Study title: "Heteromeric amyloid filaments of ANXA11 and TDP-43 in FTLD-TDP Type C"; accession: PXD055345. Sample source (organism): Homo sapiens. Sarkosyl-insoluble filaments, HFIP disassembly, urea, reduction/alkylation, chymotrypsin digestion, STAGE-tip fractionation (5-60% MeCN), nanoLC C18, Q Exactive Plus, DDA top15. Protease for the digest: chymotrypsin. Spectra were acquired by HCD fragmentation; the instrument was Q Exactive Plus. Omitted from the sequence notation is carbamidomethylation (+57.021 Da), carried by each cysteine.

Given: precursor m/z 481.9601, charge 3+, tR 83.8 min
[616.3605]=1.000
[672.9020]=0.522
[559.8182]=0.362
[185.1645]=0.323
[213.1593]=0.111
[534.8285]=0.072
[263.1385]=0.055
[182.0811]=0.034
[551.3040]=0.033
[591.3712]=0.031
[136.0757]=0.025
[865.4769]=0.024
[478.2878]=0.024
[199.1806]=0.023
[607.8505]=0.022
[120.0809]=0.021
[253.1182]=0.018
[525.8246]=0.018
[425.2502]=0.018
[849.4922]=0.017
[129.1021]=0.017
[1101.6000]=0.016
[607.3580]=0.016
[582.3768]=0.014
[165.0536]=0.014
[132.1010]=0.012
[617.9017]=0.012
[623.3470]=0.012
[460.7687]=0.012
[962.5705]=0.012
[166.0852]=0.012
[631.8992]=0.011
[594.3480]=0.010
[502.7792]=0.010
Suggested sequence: VIIPRIERTLAY
Certainty: 99%
Modifications: none; Molecular formula: C67H114N18O17; Calculated monoisotopic mass: 1442.8609 Da; Matched intensity: 87%; Backbone bonds with an ion: 7 of 11; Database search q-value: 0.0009; From protein: V-type proton ATPase subunit D (ATP6V1D, Q9Y5K8); Protein positions: 175-186; Species: Homo sapiens; Neutral mass: 1442.858 Da; Peptide ends: one end was not made by the enzyme; Stretches of unproven order: P4-R5, I6-E7, R8-L10
What each peak is:
136.0757	imm(Y)
182.0811	y1
185.1645	a2
213.1593	b2
253.1182	y2
502.7792	y8-NH3^2
551.3040	y9-NH3^2
559.8182	y9^2
607.3580	y10-H2O^2
607.8505	y10-NH3^2
616.3605	y10^2
623.3470	y5
631.8992	b11^2
672.9020	y11^2
865.4769	y7
1101.6000	y9-NH3